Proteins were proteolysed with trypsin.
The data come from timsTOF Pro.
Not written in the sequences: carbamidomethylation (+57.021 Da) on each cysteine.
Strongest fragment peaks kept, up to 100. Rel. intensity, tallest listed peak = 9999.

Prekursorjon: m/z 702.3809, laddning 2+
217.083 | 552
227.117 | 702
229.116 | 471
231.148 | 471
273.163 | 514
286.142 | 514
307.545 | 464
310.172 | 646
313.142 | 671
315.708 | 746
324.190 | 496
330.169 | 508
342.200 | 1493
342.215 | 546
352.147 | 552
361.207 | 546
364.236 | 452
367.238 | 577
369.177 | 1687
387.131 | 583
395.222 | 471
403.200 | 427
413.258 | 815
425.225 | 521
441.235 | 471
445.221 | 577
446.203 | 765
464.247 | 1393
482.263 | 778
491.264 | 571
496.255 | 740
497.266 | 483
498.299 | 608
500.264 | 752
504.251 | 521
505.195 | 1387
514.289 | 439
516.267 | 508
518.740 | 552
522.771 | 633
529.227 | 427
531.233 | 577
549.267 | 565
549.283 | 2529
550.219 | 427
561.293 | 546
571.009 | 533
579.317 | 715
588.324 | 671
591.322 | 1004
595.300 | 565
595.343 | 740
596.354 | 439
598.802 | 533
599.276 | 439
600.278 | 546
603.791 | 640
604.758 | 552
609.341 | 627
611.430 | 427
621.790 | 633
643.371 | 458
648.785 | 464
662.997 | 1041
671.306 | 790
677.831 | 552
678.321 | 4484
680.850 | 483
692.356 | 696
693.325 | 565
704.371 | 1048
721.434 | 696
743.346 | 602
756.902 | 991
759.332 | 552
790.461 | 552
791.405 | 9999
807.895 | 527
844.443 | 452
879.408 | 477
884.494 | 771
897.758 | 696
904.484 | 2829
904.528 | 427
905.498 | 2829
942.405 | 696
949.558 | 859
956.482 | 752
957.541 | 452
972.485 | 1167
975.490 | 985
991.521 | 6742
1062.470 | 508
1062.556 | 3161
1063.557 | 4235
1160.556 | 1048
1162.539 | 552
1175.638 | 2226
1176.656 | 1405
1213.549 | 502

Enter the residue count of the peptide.
It has 12 residues.

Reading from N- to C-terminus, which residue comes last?
R, arginine.

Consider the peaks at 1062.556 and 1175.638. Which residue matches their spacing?
The match is leucine or isoleucine (L/I): gap 113.082, residue mass 113.084.

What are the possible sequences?
EVLASILESTWR (very high, 99%)

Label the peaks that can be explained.
y4 549.283; y5 678.321; y6 791.405; y7 904.484; y8 991.521; y8^2 496.255; y9 1062.556; y10 1175.638; y10^2 588.324; b2 229.116; b3 342.200; b5 500.264; y3-NH3 445.221; y9-H2O^2 522.771; y10-H2O^2 579.317; b3-H2O 324.190; b4-H2O 395.222; b5-H2O 482.263; b6-H2O 595.343; ES internal 217.083

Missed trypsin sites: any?
None.

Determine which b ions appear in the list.
b2, b3 and b5.